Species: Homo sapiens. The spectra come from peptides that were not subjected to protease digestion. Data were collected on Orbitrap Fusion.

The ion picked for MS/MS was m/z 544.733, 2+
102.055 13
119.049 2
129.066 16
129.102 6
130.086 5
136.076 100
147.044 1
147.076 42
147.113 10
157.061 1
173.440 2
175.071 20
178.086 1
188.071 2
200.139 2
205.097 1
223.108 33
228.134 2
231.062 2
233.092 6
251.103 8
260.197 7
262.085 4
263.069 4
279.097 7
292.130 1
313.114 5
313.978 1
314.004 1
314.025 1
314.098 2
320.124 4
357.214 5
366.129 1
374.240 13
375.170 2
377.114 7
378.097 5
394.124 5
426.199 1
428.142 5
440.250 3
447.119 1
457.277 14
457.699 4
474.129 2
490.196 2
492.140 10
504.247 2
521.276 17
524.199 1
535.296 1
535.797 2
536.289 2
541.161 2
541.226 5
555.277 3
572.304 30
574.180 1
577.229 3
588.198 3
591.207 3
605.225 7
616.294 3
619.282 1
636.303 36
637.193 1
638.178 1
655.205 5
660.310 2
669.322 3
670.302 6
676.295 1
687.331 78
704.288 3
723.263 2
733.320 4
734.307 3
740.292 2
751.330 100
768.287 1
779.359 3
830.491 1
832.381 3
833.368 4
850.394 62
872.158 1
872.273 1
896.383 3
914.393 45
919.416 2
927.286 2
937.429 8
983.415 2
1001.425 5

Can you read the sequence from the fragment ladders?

With a charge of 2+, the precursor at m/z 544.733 amounts to 1087.451 Da as a neutral molecule.

y series, read from the C-terminus, starting from water plus a proton (19.018):
y1 147.113: +128.095 = K
y2 260.197: +113.084 = L/I
y3 374.240: +114.043 = N
y4 521.276: +147.036 = M(+15.99)
y5 636.303: +115.027 = D
y6 751.330: +115.027 = D
y7 914.393: +163.063 = Y
y8 1001.425: +87.032 = S
Delta mass, final y ion to intact peptide (MH+): 87.03 = S

Matched to SSYDDM(+15.99)NLK, 1087.449 Da calc. Telling L from I takes more than these masses.

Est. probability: 0.99
Peak annotations: 147.113 [y1] | 260.197 [y2] | 374.240 [y3] | 521.276 [y4] | 636.303 [y5] | 751.330 [y6] | 914.393 [y7] | 457.699 [y7++] | 1001.425 [y8] | 175.071 [b2] | 129.102 [y1-H2O] | 130.086 [y1-NH3] | 357.214 [y3-NH3] | 457.277 [y4-CH4SO] | 504.247 [y4-NH3] | 572.304 [y5-CH4SO] | 619.282 [y5-NH3] | 687.331 [y6-CH4SO] | 733.320 [y6-H2O] | 734.307 [y6-NH3] | 850.394 [y7-CH4SO] | 896.383 [y7-H2O] | 937.429 [y8-CH4SO] | 983.415 [y8-H2O] | 157.061 [b2-H2O] | 320.124 [b3-H2O] | 147.076 [a2] | 200.139 [int(NL-CO)] | 223.108 [int(SY-CO)] | 228.134 [int(NL)] | 231.062 [int(DD)] | 233.092 [int(SY-H2O)] | 251.103 [int(SY)] | 262.085 [int(M(+15.99)N)] | 263.069 [int(DM(+15.99))] | 279.097 [int(YD)] | 366.129 [int(SYD)] | 375.170 [int(M(+15.99)NL)] | 377.114 [int(DM(+15.99)N)] | 378.097 [int(DDM(+15.99))] | 394.124 [int(YDD)] | 490.196 [int(DM(+15.99)NL)] | 492.140 [int(DDM(+15.99)N)] | 541.161 [int(YDDM(+15.99))] | 136.076 [immonium Y]